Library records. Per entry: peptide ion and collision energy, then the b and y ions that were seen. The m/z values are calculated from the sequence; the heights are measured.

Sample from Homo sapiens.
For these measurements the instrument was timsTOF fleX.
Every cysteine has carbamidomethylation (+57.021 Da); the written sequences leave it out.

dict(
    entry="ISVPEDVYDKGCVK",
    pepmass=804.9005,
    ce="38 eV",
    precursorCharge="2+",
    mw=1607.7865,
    peaks=[(641.31,13,"b6"),(869.42,27,"y7"),(968.49,63,"y8"),(1018.47,54,"b9"),(1083.51,17,"y9"),(1309.61,100,"y11")]
)

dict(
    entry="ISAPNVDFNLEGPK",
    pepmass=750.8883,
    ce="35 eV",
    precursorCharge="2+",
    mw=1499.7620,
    peaks=[(697.35,51,"b7"),(804.43,53,"y7"),(919.45,53,"y8"),(958.46,47,"b9"),(1018.52,89,"y9"),(1132.56,100,"y10"),(1229.62,62,"y11")]
)

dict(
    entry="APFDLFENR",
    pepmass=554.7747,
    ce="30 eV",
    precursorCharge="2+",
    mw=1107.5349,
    peaks=[(678.36,8,"y5"),(793.38,18,"y6"),(934.43,38,"b8"),(940.45,68,"y7"),(1037.51,100,"y8")]
)

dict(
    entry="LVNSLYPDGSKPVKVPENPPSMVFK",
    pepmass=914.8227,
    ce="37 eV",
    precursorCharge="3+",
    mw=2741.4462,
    peaks=[(902.46,61,"b8"),(912.50,46,"b17^2+"),(919.47,93,"y8"),(1027.04,100,"y19^2+"),(1108.57,74,"y20^2+"),(1110.09,87,"b21^2+"),(1145.57,18,"y10")]
)

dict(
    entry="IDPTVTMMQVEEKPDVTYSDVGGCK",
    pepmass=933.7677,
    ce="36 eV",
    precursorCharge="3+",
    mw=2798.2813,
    peaks=[(857.90,47,"b15^2+"),(885.38,88,"y8"),(889.42,41,"b8"),(986.42,69,"y9"),(1017.47,52,"b9"),(1021.46,100,"y18^2+"),(1039.49,13,"b18^2+"),(1085.49,34,"y10"),(1086.98,57,"y19^2+"),(1137.51,38,"y20^2+"),(1237.57,97,"y22^2+")]
)

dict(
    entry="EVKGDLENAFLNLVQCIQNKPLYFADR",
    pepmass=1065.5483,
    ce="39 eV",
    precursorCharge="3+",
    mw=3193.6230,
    peaks=[(441.23,48,"y7^2+"),(881.45,82,"y7"),(956.47,24,"b9"),(990.01,70,"y16^2+"),(1009.55,100,"y8"),(1093.55,44,"b19^2+")]
)

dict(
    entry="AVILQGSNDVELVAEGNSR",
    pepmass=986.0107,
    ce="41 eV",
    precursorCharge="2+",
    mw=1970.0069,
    peaks=[(845.45,60,"y8"),(898.46,79,"b9"),(974.49,53,"y9"),(997.53,100,"b10"),(1073.56,58,"y10")]
)

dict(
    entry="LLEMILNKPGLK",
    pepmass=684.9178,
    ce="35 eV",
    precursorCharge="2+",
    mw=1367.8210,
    peaks=[(769.49,5,"y7"),(882.58,3,"y8"),(955.56,12,"b8"),(1013.62,100,"y9"),(1052.62,12,"b9"),(1109.64,12,"b10"),(1142.66,18,"y10"),(1222.72,17,"b11")]
)

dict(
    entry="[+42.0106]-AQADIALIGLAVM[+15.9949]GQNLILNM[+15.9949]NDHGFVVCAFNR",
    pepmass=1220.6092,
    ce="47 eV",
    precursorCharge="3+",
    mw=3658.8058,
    peaks=[(791.85,100,"y13^2+"),(895.49,72,"b9"),(905.41,98,"y15^2+"),(961.95,88,"y16^2+"),(1008.57,53,"b10"),(1075.52,82,"y18^2+"),(1079.61,70,"b11"),(1178.68,38,"b12"),(1326.63,58,"y23^2+"),(1382.73,72,"b14")]
)

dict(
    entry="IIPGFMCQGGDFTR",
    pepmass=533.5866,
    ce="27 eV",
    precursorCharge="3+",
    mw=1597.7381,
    peaks=[(609.76,100,"y10^2+"),(652.30,70,"y6"),(940.39,23,"y8"),(947.45,92,"b8"),(1071.43,96,"y9")]
)

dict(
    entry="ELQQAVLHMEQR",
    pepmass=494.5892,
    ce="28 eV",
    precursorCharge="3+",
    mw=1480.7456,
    peaks=[(590.29,52,"b10^2+"),(700.32,29,"y5"),(813.40,8,"y6"),(912.47,25,"y7"),(983.51,100,"y8")]
)

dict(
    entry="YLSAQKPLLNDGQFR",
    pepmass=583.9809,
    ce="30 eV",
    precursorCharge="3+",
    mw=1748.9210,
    peaks=[(736.34,79,"y6"),(849.42,33,"y7"),(901.51,64,"b8"),(962.51,90,"y8"),(1014.60,38,"b9"),(1059.56,100,"y9"),(1187.65,61,"y10")]
)

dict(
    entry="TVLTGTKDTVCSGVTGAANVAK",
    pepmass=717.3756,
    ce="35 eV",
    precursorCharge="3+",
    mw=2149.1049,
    peaks=[(887.49,43,"y10"),(917.49,51,"b9"),(918.96,51,"y19^2+"),(966.99,50,"b20^2+"),(974.53,82,"y11"),(975.50,84,"y20^2+"),(1016.56,100,"b10"),(1134.56,11,"y12")]
)